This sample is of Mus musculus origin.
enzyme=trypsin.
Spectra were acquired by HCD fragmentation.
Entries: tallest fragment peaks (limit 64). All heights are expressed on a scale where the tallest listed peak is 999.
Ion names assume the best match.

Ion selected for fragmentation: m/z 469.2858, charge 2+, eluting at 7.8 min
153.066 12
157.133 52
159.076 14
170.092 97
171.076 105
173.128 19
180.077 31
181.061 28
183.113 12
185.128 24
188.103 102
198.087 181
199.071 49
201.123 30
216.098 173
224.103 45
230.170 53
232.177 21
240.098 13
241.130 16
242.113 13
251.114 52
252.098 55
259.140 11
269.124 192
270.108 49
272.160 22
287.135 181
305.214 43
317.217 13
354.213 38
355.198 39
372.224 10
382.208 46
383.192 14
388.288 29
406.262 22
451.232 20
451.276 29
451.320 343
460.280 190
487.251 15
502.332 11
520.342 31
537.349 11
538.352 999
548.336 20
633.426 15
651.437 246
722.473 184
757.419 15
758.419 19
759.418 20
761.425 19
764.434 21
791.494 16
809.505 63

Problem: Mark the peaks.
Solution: 538.352 [y2]; 451.320 [y1]; 651.437 [y3]; 269.124 [b4-H2O]; 460.280 [precursor-H2O++]; 722.473 [y4]; 198.087 [b3-H2O]; 287.135 [b4]; 216.098 [b3]; 188.103 [a3]; 809.505 [y5]; 157.133 [AI-CO internal]; 382.208 [b5-H2O]; 305.214 [intact tag]; 520.342 [y2-H2O]; 201.123 [IS internal]; 185.128 [AI internal]; 272.160 [SAI internal]; 173.128 [IS-CO internal]; 791.494 [y5-H2O]; 487.251 [b6]; 633.426 [y3-H2O]; 159.076 [SA internal]; 183.113 [IS-H2O internal]; 259.140 [a4]

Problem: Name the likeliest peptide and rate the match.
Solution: AGSAISK[+304.2071]
P(correct): 99%
Other contenders: none found